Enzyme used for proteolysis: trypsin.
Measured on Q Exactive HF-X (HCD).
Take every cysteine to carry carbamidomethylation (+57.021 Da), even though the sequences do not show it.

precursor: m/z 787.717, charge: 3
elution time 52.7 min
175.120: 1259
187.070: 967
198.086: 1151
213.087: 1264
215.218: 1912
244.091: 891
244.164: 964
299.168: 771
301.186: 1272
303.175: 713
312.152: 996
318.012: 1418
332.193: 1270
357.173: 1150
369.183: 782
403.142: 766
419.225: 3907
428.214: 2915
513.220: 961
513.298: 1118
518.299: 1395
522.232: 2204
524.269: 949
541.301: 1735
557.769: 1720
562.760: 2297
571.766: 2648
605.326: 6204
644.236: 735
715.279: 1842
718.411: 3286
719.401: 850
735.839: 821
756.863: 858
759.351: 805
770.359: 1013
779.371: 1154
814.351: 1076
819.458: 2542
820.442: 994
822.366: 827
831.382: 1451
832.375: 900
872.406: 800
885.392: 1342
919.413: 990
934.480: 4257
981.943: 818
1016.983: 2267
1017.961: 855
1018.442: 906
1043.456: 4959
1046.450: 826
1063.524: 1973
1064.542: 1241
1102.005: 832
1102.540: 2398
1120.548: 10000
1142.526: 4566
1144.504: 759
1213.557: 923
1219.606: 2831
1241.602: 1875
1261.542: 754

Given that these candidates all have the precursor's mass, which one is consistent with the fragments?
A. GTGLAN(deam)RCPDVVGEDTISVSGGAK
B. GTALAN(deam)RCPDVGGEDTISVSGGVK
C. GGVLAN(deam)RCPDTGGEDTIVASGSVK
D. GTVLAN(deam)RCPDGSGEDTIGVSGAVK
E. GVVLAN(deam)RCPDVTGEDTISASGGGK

A; GTGLAN(deam)RCPDVVGEDTISVSGGAK.

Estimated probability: 0.95
Identified fragments: AN(deam) internal 187.070 | b3-H2O 198.086 | PD internal 213.087 | y4 332.193 | y5 419.225 | y6 518.299 | b10^2+ 522.232 | b11-H2O^2+ 562.760 | b11^2+ 571.766 | y7 605.326 | y8 718.411 | b8-NH3 814.351 | y9 819.458 | b16^2+ 822.366 | b8 831.382 | y10 934.480 | y20^2+ 1016.983 | b10 1043.456 | y11 1063.524 | y12-H2O 1102.540 | y12 1120.548 | b11 1142.526 | y13 1219.606 | b12 1241.602